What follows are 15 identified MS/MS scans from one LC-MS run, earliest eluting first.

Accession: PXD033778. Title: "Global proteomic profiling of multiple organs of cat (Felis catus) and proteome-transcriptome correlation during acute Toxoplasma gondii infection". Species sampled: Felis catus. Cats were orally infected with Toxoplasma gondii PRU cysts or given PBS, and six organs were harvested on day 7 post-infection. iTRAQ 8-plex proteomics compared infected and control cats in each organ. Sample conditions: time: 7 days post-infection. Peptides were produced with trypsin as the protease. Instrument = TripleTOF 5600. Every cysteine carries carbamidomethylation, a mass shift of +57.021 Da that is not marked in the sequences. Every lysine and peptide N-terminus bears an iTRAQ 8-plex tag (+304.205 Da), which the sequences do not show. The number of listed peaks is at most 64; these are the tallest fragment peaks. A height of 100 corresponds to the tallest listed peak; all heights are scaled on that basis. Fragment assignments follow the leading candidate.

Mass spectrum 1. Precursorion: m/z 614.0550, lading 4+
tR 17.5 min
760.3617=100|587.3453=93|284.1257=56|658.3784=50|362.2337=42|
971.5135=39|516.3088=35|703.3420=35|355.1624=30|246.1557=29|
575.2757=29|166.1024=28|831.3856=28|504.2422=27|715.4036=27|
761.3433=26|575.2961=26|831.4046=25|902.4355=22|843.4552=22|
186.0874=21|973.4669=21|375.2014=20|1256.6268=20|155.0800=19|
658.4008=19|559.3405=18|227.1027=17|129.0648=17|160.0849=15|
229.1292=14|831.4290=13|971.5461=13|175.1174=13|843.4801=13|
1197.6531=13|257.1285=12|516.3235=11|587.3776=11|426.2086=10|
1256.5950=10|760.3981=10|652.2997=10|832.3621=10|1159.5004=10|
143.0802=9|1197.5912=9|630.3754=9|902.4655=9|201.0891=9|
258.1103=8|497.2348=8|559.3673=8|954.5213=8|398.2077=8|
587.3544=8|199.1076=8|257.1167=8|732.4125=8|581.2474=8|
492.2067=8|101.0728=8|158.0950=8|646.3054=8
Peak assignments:
| m/z | ion |
|---|---|
| 129.0648 | int GA |
| 143.0802 | int AA |
| 155.0800 | int PG |
| 158.0950 | y1-NH3 |
| 175.1174 | y1 |
| 186.0874 | int GQ |
| 199.1076 | int PE-CO |
| 227.1027 | int PE |
| 229.1292 | y2-NH3 |
| 246.1557 | y2 |
| 258.1103 | int GEA |
| 284.1257 | int EPG |
| 355.1624 | int QPE |
| 362.2337 | b1 |
| 375.2014 | y3 |
| 497.2348 | int PGEAAA |
| 504.2422 | y4 |
| 516.3088 | b3 |
| 575.2757 | y5 |
| 587.3453 | b4 |
| 646.3054 | y6 |
| 658.3784 | b5 |
| 703.3420 | y7 |
| 715.4036 | b6 |
| 760.3617 | y8 |
| 831.4046 | y9 |
| 843.4552 | b7 |
| 902.4355 | y10 |
| 971.5135 | b8 |
| 973.4669 | y11 |
| 1256.5950 | y14 |
Sequences that fit:
- GPGAAGQQPEPGEAAAGGAAEEAR, probability 0.99
Chemical formula: C94[13C]7H161N32[15N]O38

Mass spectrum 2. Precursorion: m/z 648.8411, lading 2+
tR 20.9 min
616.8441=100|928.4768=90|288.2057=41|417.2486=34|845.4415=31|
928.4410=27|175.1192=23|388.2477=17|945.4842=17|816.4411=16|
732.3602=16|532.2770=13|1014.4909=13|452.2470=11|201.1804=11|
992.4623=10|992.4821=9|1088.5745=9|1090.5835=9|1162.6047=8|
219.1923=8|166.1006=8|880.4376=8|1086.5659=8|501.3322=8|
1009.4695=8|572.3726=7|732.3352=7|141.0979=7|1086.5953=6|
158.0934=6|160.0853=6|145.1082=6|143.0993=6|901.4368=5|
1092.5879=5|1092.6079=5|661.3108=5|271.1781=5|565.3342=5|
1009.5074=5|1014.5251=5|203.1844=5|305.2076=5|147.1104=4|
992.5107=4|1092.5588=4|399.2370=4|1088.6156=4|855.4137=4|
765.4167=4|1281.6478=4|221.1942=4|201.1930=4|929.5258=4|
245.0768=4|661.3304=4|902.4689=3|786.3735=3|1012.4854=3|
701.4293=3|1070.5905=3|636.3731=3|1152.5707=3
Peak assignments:
| m/z | ion |
|---|---|
| 158.0934 | y1-NH3 |
| 175.1192 | y1 |
| 271.1781 | y2-NH3 |
| 288.2057 | y2 |
| 399.2370 | y3-H2O |
| 417.2486 | y3 |
| 452.2470 | b1 |
| 532.2770 | y4 |
| 565.3342 | b2 |
| 572.3726 | b3-CH4SO |
| 616.8441 | precursor-CH4SO++ |
| 636.3731 | b3 |
| 661.3108 | y5 |
| 732.3602 | y6 |
| 765.4167 | b4 |
| 816.4411 | b5-CH4SO |
| 845.4415 | y7 |
| 880.4376 | b5 |
| 945.4842 | b6-CH4SO |
| 1009.4695 | b6 |
Sequences that fit:
- M(ox)LAEDELR, probability 0.99
Chemical formula: C47[13C]7H93N14[15N]O19S

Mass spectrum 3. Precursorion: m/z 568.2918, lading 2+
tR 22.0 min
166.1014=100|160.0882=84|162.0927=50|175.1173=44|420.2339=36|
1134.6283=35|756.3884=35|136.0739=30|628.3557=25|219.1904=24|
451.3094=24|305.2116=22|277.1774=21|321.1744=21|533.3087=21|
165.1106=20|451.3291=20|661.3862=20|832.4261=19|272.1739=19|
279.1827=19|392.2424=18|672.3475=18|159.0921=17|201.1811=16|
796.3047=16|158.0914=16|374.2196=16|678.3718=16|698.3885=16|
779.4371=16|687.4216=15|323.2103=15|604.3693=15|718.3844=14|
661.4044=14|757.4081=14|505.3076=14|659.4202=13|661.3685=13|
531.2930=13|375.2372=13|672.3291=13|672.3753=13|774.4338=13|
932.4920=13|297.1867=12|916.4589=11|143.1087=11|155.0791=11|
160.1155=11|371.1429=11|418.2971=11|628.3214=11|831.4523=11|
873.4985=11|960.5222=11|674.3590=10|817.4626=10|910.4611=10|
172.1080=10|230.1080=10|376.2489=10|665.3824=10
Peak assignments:
| m/z | ion |
|---|---|
| 158.0914 | y1-NH3 |
| 175.1173 | y1 |
| 305.2116 | intact tag |
| 505.3076 | a4 |
| 533.3087 | b4 |
| 832.4261 | b8 |
Sequences that fit:
- GGGGGGGQER, probability 0.90
Chemical formula: C37[13C]7H74N17[15N]O17

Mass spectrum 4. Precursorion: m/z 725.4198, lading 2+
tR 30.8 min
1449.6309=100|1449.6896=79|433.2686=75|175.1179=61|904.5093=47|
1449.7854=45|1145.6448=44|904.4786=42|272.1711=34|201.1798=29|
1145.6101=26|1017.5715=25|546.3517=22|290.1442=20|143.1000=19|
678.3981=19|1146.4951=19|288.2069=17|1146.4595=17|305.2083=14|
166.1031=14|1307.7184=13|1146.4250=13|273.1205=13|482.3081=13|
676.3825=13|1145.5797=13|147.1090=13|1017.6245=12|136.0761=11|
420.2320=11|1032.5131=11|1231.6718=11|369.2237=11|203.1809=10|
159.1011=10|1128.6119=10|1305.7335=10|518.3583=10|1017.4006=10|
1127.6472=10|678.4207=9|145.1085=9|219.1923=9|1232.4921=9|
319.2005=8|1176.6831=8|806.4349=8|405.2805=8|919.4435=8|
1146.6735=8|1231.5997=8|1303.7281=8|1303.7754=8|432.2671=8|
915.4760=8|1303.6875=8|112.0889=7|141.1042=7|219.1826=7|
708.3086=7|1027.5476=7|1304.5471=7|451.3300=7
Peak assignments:
| m/z | ion |
|---|---|
| 136.0761 | Y immonium |
| 175.1179 | y1 |
| 305.2083 | intact tag |
| 405.2805 | a1 |
| 433.2686 | b1 |
| 518.3583 | a2 |
| 546.3517 | b2 |
| 678.3981 | y6 |
| 904.4786 | y8 |
| 1017.5715 | y9 |
Sequences that fit:
- QIPEALGYVR, probability 0.90
Chemical formula: C59[13C]7H108N17[15N]O18

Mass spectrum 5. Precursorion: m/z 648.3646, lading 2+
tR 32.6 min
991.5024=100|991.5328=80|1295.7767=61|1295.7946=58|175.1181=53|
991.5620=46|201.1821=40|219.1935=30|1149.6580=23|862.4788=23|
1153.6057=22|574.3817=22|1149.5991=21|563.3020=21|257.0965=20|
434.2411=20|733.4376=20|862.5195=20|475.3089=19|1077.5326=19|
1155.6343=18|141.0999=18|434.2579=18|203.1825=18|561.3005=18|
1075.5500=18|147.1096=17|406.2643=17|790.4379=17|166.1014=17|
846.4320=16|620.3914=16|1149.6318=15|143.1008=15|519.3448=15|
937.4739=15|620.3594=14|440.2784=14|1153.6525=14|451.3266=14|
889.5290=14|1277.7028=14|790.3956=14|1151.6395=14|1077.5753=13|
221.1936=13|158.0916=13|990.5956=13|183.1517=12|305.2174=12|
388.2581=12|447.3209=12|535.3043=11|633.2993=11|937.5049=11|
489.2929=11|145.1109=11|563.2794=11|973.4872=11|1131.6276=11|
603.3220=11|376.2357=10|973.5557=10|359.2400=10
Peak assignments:
| m/z | ion |
|---|---|
| 158.0916 | y1-NH3 |
| 175.1181 | y1 |
| 359.2400 | y3 |
| 406.2643 | a1 |
| 434.2579 | b1 |
| 489.2929 | y4-NH3 |
| 535.3043 | a2 |
| 563.3020 | b2 |
| 603.3220 | y5-NH3 |
| 620.3594 | y5 |
| 733.4376 | y6 |
| 790.4379 | b4 |
| 862.4788 | y7 |
| 937.5049 | b5 |
Sequences that fit:
- EELNFLAR, probability 0.99
Chemical formula: C51[13C]7H94N15[15N]O17

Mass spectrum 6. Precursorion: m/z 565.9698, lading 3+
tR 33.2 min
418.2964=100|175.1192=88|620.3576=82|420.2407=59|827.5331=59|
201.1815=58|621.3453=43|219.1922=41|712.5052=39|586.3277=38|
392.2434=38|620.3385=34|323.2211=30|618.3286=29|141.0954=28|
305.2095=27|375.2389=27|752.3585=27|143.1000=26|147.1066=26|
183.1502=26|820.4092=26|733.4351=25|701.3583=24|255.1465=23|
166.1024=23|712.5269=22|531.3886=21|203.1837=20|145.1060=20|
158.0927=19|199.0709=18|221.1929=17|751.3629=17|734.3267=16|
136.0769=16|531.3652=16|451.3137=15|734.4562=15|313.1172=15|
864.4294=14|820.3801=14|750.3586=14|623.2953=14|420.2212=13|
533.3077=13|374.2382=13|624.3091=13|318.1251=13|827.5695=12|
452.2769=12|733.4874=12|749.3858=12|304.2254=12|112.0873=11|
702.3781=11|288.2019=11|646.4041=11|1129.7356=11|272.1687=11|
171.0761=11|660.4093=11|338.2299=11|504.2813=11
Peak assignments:
| m/z | ion |
|---|---|
| 112.0873 | R-NH3 immonium |
| 158.0927 | y1-NH3 |
| 175.1192 | y1 |
| 288.2019 | y2 |
| 375.2389 | y3 |
| 418.2964 | b1 |
| 504.2813 | y4 |
| 531.3886 | b2 |
| 618.3286 | y5 |
| 820.4092 | y7 |
Sequences that fit:
- LLESEAMNESLR, probability 0.99
Chemical formula: C64[13C]7H122N19[15N]O25S

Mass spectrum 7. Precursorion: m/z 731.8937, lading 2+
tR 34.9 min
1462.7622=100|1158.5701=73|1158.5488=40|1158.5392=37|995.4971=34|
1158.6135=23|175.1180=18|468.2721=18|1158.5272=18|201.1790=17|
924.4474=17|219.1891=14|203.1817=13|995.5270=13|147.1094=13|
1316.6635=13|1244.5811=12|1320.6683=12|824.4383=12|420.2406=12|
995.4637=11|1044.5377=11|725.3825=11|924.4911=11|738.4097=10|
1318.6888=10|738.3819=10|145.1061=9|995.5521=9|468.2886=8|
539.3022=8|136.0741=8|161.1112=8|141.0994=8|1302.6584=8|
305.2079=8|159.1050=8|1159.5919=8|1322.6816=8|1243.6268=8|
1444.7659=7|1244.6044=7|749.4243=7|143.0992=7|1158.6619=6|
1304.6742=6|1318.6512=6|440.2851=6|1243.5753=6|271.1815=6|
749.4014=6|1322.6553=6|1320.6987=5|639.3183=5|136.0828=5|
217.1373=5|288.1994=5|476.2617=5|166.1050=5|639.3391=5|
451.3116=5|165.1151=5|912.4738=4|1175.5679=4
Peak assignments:
| m/z | ion |
|---|---|
| 136.0741 | Y immonium |
| 175.1180 | y1 |
| 271.1815 | y2-NH3 |
| 288.1994 | y2 |
| 440.2851 | a1 |
| 468.2721 | b1 |
| 476.2617 | y4 |
| 539.3022 | b2 |
| 639.3183 | y5 |
| 725.3825 | b4 |
| 738.4097 | y6 |
| 824.4383 | b5 |
| 924.4474 | y8 |
| 995.4971 | y9 |
| 1044.5377 | b7 |
| 1175.5679 | b8 |
| 1462.7622 | precursor |
Sequences that fit:
- YAGEVYGMIR, probability 0.90
Chemical formula: C59[13C]7H103N16[15N]O18S

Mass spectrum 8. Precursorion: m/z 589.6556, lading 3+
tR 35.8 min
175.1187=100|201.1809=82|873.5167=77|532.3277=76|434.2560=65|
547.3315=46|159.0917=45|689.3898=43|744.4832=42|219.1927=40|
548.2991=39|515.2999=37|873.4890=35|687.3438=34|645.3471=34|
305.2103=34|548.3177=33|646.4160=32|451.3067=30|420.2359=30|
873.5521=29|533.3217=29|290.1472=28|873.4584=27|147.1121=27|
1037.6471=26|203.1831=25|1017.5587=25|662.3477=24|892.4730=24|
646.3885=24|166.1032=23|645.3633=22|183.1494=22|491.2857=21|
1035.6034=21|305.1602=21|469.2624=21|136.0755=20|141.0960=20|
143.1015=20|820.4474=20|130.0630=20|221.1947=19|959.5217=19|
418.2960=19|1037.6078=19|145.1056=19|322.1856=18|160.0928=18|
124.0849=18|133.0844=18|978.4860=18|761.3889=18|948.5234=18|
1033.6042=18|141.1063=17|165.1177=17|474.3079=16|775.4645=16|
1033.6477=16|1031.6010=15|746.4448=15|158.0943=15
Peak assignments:
| m/z | ion |
|---|---|
| 158.0943 | y1-NH3 |
| 159.0917 | W immonium |
| 175.1187 | y1 |
| 305.2103 | intact tag |
| 474.3079 | y4 |
| 491.2857 | b1 |
| 548.3177 | b2 |
| 689.3898 | y6 |
| 820.4474 | y7 |
| 873.4584 | y8-H2O |
| 978.4860 | y9 |
Sequences that fit:
- WGIQSAMNTSIVR, probability 0.99
Chemical formula: C70[13C]7H127N22[15N]O22S

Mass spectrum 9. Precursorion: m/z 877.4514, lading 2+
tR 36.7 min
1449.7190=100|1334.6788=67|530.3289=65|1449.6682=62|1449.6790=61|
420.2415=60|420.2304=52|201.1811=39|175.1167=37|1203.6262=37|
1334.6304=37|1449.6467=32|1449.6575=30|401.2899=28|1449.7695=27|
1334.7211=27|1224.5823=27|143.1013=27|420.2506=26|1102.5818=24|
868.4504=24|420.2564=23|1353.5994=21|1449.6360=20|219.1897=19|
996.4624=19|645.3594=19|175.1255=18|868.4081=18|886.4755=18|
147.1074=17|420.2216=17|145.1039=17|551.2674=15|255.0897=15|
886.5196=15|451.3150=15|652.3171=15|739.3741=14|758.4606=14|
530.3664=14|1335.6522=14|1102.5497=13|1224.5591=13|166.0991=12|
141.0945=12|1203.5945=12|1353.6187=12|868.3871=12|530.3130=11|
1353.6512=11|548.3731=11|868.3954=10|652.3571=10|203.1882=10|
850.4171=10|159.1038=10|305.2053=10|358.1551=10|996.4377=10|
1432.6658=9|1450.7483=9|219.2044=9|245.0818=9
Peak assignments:
| m/z | ion |
|---|---|
| 175.1167 | y1 |
| 401.2899 | y3 |
| 420.2415 | b1 |
| 530.3289 | y4 |
| 645.3594 | y5 |
| 739.3741 | b4 |
| 868.4081 | b5 |
| 868.4504 | precursor-H2O++ |
| 996.4624 | b6 |
| 1102.5818 | y9 |
| 1203.6262 | y10 |
| 1224.5823 | b8 |
| 1334.6788 | y11 |
| 1353.6187 | b9 |
| 1449.6682 | b10-NH3 |
Sequences that fit:
- DMTSEQLDEILR, probability 0.99
Chemical formula: C66[13C]7H124N19[15N]O27S

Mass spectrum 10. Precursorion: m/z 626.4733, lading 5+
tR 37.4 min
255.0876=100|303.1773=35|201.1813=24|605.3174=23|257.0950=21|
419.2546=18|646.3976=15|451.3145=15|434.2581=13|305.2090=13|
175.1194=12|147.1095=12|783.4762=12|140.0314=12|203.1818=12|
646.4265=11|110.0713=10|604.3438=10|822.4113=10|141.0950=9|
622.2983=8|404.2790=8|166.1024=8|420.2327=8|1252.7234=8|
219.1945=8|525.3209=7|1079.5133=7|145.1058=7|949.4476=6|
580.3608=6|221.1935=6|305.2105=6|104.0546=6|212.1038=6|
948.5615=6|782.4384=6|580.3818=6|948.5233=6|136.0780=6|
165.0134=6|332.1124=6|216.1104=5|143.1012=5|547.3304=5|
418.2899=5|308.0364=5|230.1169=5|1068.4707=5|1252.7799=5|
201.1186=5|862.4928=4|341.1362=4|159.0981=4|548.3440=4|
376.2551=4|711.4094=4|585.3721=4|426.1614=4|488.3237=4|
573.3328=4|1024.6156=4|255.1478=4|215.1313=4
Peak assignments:
| m/z | ion |
|---|---|
| 104.0546 | M immonium |
| 305.2105 | intact tag |
| 419.2546 | b1 |
| 451.3145 | y1 |
| 580.3608 | y2 |
| 605.3174 | b3 |
| 711.4094 | y3 |
| 782.4384 | y4 |
Sequences that fit:
- NADM(ox)SEDM(ox)QQDAVDCATQAMEK, probability 0.90
Chemical formula: C109[13C]14H202N34[15N]2O50S4

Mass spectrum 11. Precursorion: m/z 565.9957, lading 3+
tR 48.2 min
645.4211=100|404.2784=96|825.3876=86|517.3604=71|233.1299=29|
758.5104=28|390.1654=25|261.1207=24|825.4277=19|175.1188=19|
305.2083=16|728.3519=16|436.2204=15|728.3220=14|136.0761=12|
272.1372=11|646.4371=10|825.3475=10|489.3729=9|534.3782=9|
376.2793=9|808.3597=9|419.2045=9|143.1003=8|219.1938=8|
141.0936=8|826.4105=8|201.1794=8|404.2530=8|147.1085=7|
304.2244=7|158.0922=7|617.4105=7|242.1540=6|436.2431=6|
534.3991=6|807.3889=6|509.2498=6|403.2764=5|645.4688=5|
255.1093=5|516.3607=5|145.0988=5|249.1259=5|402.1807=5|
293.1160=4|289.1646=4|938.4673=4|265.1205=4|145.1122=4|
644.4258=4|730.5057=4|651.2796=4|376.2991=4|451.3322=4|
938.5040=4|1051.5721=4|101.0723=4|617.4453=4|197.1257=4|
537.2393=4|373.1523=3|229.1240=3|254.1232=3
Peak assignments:
| m/z | ion |
|---|---|
| 136.0761 | Y immonium |
| 158.0922 | y1-NH3 |
| 175.1188 | y1 |
| 233.1299 | int PY-CO |
| 261.1207 | int PY |
| 272.1372 | y2-NH3 |
| 289.1646 | y2 |
| 376.2793 | a1 |
| 390.1654 | int PYE |
| 404.2784 | b1 |
| 419.2045 | y3-NH3 |
| 489.3729 | a2 |
| 517.3604 | b2 |
| 645.4211 | b3 |
| 651.2796 | int PYEFN |
| 728.3220 | y5 |
| 730.5057 | a4 |
| 758.5104 | b4 |
| 807.3889 | y6-H2O |
| 808.3597 | y6-NH3 |
| 825.3876 | y6 |
| 938.4673 | y7 |
| 1051.5721 | y8 |
Sequences that fit:
- VLQIIPYEFNR, probability 0.99
Chemical formula: C73[13C]7H126N19[15N]O20

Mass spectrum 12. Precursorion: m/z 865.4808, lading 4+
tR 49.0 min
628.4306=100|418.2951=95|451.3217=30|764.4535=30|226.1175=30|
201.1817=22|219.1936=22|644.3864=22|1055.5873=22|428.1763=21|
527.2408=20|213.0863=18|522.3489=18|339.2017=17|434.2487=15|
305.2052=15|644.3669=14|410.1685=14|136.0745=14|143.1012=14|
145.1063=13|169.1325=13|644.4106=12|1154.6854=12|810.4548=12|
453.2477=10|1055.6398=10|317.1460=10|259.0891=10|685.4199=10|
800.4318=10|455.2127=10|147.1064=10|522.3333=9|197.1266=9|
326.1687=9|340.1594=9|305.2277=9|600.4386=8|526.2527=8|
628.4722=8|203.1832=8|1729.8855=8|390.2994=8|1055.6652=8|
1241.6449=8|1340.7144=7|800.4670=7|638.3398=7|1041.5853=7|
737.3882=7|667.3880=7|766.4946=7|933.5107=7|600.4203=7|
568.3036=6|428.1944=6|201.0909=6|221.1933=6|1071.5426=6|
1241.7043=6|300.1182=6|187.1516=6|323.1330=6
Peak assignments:
| m/z | ion |
|---|---|
| 136.0745 | Y immonium |
| 300.1182 | int PDS |
| 326.1687 | int IPD |
| 339.2017 | int PQL |
| 340.1594 | int NPQ |
| 390.2994 | a1 |
| 418.2951 | b1 |
| 428.1763 | int PDSQ |
| 451.3217 | y1 |
| 455.2127 | int PVEE |
| 522.3489 | y2 |
| 527.2408 | int PDSQV |
| 600.4386 | a3 |
| 628.4306 | b3 |
| 685.4199 | y3 |
| 800.4318 | y4 |
| 1055.5873 | b7 |
| 1071.5426 | y7 |
| 1154.6854 | b8 |
Sequences that fit:
- LPIPDSQVITINPQLPVEEAAEDYAK, probability 0.90
Chemical formula: C142[13C]14H252N36[15N]2O49

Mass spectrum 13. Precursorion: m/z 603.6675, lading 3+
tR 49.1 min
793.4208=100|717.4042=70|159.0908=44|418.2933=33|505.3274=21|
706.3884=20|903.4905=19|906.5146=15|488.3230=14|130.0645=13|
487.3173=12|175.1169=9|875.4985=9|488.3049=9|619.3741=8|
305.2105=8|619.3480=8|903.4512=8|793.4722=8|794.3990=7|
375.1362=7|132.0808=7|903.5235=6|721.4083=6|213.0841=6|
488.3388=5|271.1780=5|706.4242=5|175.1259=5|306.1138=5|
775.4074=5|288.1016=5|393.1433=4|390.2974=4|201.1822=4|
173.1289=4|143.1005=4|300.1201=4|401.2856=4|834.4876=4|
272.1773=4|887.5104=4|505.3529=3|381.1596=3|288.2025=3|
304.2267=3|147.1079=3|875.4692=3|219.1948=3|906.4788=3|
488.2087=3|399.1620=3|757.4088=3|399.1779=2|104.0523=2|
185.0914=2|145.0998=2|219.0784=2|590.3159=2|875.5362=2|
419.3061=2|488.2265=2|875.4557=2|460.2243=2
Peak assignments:
| m/z | ion |
|---|---|
| 104.0523 | M immonium |
| 159.0908 | W immonium |
| 175.1169 | y1 |
| 185.0914 | int SP |
| 213.0841 | int PD |
| 219.0784 | int SM |
| 271.1780 | y2-NH3 |
| 288.2025 | y2 |
| 300.1201 | int SPD |
| 305.2105 | intact tag |
| 390.2974 | a1 |
| 393.1433 | int SSMS |
| 399.1620 | int PDW |
| 401.2856 | y3 |
| 418.2933 | b1 |
| 487.3173 | b2-H2O |
| 488.3230 | y4 |
| 505.3274 | b2 |
| 619.3480 | y5 |
| 706.3884 | y6 |
| 717.4042 | b4 |
| 775.4074 | y7-H2O |
| 793.4208 | y7 |
| 903.4905 | b5 |
| 906.5146 | y8 |
Sequences that fit:
- ISPDWISSMSIIR, probability 0.99
Chemical formula: C74[13C]7H133N20[15N]O23S

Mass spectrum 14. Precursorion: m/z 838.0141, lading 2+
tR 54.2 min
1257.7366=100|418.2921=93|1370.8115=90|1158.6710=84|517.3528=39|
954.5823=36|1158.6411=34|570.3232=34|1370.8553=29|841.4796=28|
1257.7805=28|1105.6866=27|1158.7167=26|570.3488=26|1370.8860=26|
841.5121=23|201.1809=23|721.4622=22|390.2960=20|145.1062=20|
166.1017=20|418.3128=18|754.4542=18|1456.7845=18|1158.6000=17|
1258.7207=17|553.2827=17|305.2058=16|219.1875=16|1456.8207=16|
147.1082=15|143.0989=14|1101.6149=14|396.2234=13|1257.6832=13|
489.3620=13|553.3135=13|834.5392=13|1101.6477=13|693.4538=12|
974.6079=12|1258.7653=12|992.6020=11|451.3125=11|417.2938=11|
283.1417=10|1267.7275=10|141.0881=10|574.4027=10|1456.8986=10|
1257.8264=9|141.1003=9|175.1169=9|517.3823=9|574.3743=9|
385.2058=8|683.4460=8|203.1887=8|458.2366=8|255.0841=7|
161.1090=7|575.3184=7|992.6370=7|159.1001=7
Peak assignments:
| m/z | ion |
|---|---|
| 175.1169 | y1 |
| 283.1417 | int PAN |
| 390.2960 | a1 |
| 396.2234 | int IPAN |
| 418.2921 | b1 |
| 489.3620 | a2 |
| 553.3135 | y5-NH3 |
| 693.4538 | a4 |
| 721.4622 | b4 |
| 754.4542 | y7 |
| 834.5392 | b5 |
| 841.4796 | y8 |
| 954.5823 | y9 |
| 974.6079 | b7-H2O |
| 992.6020 | b7 |
| 1101.6477 | y10 |
| 1105.6866 | b8 |
| 1158.6710 | y11 |
| 1257.7366 | y12 |
| 1370.8115 | b11-NH3 |
Sequences that fit:
- LVGFISAIPANIR, probability 0.99
Chemical formula: C71[13C]7H131N20[15N]O19

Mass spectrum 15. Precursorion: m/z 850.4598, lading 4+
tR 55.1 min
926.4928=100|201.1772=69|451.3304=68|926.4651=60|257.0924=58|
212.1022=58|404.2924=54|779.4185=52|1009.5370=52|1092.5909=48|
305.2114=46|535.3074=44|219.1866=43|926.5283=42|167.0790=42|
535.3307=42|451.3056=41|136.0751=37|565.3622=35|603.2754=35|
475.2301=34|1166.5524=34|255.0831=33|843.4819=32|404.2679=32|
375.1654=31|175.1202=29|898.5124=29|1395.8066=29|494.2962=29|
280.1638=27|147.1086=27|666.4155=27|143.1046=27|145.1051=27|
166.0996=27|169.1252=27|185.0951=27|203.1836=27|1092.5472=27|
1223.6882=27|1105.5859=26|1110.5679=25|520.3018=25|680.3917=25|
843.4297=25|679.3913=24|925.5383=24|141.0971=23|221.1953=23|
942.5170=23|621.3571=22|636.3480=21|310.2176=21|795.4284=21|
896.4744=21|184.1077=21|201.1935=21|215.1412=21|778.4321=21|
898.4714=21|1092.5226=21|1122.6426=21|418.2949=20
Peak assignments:
| m/z | ion |
|---|---|
| 136.0751 | Y immonium |
| 305.2114 | intact tag |
| 520.3018 | b2 |
| 565.3622 | y2 |
| 621.3571 | b3 |
| 679.3913 | y3 |
| 779.4185 | b5 |
| 926.4928 | b6 |
| 1092.5472 | b8-H2O |
| 1110.5679 | b8 |
Sequences that fit:
- SQTTGFPSLITIFSAPNYLDVYNNK, probability 0.90
Chemical formula: C142[13C]14H240N36[15N]2O46